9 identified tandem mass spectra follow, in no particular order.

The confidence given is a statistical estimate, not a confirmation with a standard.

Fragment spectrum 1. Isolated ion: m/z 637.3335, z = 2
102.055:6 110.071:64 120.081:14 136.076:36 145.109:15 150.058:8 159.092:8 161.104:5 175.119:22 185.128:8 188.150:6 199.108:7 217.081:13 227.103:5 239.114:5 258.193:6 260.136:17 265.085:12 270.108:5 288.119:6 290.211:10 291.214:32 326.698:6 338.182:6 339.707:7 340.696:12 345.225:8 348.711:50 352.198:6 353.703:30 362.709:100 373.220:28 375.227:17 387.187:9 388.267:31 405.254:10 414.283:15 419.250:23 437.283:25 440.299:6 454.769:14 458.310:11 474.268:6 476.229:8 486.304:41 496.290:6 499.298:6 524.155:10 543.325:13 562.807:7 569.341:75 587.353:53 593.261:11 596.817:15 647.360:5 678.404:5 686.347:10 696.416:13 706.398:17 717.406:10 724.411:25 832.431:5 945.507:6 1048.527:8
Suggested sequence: [+144.1021]-DLITHLATDM - high, 99%
What each peak is: H immonium (110.07), cleaved tag (145.11), y1 (150.06), LA internal (185.13), TD internal (217.08), TH internal (239.11), b1 (260.14), y2 (265.09), ATD-H2O internal (270.11), ATD internal (288.12), a2 (345.23), ITH internal (352.20), b5-H2O²⁺ (353.70), b5²⁺ (362.71), b2 (373.22), b6²⁺ (419.25), b7²⁺ (454.77), a3 (458.31), b3 (486.30), b8-H2O²⁺ (496.29), b9²⁺ (562.81), b4-H2O (569.34), b4 (587.35), a5 (696.42), b5-H2O (706.40), b5 (724.41)

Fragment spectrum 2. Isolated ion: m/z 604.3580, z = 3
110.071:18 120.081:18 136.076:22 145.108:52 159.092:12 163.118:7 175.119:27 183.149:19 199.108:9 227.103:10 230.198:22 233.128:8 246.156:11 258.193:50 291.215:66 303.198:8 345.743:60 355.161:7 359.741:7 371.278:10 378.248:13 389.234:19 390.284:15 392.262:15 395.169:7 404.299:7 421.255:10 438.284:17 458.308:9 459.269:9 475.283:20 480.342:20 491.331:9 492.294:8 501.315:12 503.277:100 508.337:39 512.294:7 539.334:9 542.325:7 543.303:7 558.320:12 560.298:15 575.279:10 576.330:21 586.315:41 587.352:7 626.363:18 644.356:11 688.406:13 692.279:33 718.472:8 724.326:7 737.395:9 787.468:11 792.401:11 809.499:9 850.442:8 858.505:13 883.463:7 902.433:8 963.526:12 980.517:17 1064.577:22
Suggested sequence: [+144.1021]-LLHPIIPEQSTFK[+144.1021] - high, 99%
What each peak is: H immonium (110.07), F immonium (120.08), cleaved tag (145.11), a1 (230.20), b1 (258.19), y1 (291.22), b4²⁺ (303.20), PEQ internal (355.16), b5²⁺ (359.74), b2 (371.28), y2-NH3 (421.26), y2 (438.28), a3 (480.34), b3 (508.34), y3 (539.33), y4 (626.36), b5 (718.47), y5-NH3 (737.40), y6 (883.46), y7 (980.52)

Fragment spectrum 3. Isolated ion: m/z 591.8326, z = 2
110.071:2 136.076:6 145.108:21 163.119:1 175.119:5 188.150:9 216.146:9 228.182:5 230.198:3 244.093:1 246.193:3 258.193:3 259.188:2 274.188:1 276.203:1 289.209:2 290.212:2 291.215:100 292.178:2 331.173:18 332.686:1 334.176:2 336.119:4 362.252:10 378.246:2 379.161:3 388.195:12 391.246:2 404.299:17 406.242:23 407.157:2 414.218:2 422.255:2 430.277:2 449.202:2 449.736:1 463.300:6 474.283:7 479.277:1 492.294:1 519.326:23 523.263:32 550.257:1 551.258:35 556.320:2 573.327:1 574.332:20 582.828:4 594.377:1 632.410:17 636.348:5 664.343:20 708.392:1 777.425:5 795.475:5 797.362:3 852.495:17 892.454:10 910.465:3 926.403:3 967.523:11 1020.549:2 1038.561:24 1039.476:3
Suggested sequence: [+144.1021]-ADGYLLDK[+144.1021] - high, 99%
What each peak is: Y immonium (136.08), cleaved tag (145.11), a1 (188.15), b1 (216.15), y1-NH3 (274.19), y1 (291.22), b2 (331.17), GYL internal (334.18), DGY internal (336.12), b3 (388.20), y2 (406.24), DGYL internal (449.20), y3 (519.33), a4 (523.26), b4 (551.26), p-H2O²⁺ (582.83), y4 (632.41), a5 (636.35), b5 (664.34), b6 (777.43), y5 (795.48), y6 (852.50), b7 (892.45), y7 (967.52)

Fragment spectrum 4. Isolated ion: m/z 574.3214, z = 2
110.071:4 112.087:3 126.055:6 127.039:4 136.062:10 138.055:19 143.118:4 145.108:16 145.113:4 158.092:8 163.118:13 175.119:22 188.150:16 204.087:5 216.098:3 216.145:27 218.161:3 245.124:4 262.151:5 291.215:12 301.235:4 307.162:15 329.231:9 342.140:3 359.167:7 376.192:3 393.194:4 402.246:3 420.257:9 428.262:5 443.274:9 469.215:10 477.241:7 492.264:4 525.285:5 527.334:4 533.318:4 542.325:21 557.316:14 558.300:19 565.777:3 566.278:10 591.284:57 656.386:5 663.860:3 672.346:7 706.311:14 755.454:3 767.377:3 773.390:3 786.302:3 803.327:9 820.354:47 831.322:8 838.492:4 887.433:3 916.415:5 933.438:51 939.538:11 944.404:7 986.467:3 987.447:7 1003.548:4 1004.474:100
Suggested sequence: [+144.1021]-TM[+15.9949]VVHEK[+144.1021] - fairly high, 90%
What each peak is: H immonium (110.07), cleaved tag (145.11), a1 (218.16), y1 (291.22), b2 (393.19), y2-H2O (402.25), y2 (420.26), b3-CH4SO (428.26), b3 (492.26), b4-CH4SO (527.33), p-CH4SO²⁺ (542.33), y3 (557.32), y4 (656.39), y5 (755.45), y6-CH4SO (838.49)

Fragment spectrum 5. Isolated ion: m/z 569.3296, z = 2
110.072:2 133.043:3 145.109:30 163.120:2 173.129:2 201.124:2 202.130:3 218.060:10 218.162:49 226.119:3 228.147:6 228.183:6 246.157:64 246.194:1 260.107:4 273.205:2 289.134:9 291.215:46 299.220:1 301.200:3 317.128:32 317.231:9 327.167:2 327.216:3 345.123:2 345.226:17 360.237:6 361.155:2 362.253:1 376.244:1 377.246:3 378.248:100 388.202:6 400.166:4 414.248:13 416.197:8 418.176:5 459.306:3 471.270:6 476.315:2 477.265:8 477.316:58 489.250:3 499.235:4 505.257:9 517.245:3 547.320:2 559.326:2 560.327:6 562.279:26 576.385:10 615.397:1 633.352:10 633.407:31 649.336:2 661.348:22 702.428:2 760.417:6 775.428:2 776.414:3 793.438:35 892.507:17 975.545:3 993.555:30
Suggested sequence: [+144.1021]-TVC[+57.0215]GVVSK[+144.1021] - high, 99%
What each peak is: C(cam) immonium (133.04), cleaved tag (145.11), C[+57.0215]G internal (218.06), a1 (218.16), b1 (246.16), VC[+57.0215] internal (260.11), y1-H2O (273.21), y1 (291.22), VC[+57.0215]G internal (317.13), a2 (317.23), b2-H2O (327.22), b2 (345.23), y2-H2O (360.24), y2 (378.25), VC[+57.0215]GV internal (416.20), y3-H2O (459.31), a3 (477.27), y3 (477.32), b3 (505.26), p-H2O²⁺ (560.33), b4 (562.28), y4 (576.39), y5-H2O (615.40), a5 (633.35), y5 (633.41), b5 (661.35), b6 (760.42), y6-H2O (775.43), y6-NH3 (776.41), y6 (793.44), y7 (892.51)

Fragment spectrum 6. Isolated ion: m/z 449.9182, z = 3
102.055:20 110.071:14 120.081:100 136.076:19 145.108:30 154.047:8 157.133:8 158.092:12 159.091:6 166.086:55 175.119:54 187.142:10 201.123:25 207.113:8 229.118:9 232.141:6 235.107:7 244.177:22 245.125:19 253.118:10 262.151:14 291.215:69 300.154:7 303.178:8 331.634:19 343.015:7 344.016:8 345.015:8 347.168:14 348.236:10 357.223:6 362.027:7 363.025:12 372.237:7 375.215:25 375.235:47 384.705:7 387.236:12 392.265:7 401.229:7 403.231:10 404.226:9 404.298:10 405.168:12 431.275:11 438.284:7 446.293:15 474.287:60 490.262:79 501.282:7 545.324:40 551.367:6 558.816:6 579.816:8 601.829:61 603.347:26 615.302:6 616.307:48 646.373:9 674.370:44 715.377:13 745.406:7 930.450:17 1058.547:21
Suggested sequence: [+144.1021]-VMVAEALDISR - high, 99%
What each peak is: E immonium (102.06), cleaved tag (145.11), y1-NH3 (158.09), y1 (175.12), b1 (244.18), y2-NH3 (245.13), y2 (262.15), VAE internal (300.15), y3-H2O (357.22), b2 (375.22), y3 (375.24), a3 (446.29), b3 (474.29), y4 (490.26), b4 (545.32), y5 (603.35), a5 (646.37), b5 (674.37), b6 (745.41)

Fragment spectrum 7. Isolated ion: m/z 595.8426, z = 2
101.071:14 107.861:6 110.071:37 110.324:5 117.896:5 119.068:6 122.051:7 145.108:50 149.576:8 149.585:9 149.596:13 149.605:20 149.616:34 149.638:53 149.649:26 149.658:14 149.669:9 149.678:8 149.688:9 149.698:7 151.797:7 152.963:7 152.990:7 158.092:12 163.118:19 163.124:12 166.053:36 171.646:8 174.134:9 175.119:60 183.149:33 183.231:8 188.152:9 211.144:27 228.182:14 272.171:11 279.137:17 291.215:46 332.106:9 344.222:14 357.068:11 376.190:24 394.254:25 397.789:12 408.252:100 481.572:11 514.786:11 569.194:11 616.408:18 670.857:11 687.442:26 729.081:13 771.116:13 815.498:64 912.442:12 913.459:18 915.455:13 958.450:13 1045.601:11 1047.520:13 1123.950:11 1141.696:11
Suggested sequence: [+144.1021]-K[+144.1021]AQAQPIM[+15.9949] - fairly high, 95%
What each peak is: Q immonium (101.07), cleaved tag (145.11), y1 (166.05), y2 (279.14), b4²⁺ (344.22), y3 (376.19), b5²⁺ (408.25), b3 (616.41), b4 (687.44), b5 (815.50)

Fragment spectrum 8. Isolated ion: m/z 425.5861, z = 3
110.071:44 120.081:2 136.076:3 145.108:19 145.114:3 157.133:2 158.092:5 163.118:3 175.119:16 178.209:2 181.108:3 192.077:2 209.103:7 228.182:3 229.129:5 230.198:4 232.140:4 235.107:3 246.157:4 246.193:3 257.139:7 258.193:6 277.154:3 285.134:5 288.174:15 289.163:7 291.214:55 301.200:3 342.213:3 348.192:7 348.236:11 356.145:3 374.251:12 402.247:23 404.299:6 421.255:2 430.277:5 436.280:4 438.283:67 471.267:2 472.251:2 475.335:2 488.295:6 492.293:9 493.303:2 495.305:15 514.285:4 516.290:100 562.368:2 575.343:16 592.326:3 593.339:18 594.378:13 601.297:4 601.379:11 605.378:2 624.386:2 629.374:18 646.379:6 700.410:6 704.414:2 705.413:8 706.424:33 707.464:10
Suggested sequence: [+144.1021]-SGLNIAHFK[+144.1021] - high, 99%
What each peak is: H immonium (110.07), F immonium (120.08), cleaved tag (145.11), AH-CO internal (181.11), AH internal (209.10), b1 (232.14), HF-CO internal (257.14), HF internal (285.13), y3²⁺ (288.17), b2 (289.16), y1 (291.21), a3 (374.25), b3 (402.25), y2-NH3 (421.26), y2 (438.28), a4 (488.30), b4 (516.29), y3 (575.34), a5 (601.38), b5 (629.37), y4 (646.38), b6 (700.41)

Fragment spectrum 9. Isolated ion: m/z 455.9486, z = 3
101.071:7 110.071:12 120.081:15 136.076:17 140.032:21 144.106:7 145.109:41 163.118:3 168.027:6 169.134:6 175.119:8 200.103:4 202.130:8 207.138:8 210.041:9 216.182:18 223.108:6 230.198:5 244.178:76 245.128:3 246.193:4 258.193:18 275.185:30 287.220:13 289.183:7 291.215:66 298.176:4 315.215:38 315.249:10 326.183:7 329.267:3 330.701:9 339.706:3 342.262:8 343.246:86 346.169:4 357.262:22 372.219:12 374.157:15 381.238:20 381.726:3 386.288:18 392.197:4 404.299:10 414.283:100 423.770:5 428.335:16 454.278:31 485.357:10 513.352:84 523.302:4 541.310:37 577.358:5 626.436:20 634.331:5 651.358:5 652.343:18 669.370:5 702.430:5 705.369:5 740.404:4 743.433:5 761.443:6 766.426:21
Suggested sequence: [+144.1021]-GIVVLAQSYK[+144.1021] - high, 99%
What each peak is: Q immonium (101.07), Y immonium (136.08), cleaved tag (145.11), AQ internal (200.10), b1 (202.13), a2 (287.22), y1 (291.22), b2 (315.22), y4-H2O²⁺ (326.18), a3 (386.29), b3 (414.28), y2 (454.28), a4 (485.36), b4 (513.35), y3-H2O (523.30), y3 (541.31), b5 (626.44), y4-H2O (651.36), y4-NH3 (652.34), y4 (669.37), y5 (740.40)

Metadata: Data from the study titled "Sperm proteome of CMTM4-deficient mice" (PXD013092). The sample is from Mus musculus. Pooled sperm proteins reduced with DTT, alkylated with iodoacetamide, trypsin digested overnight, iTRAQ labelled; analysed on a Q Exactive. Sample conditions: material: sperm; itraq mix: Cmtm4 knockout and wild type. Cleaved with trypsin. Instrument: Q Exactive.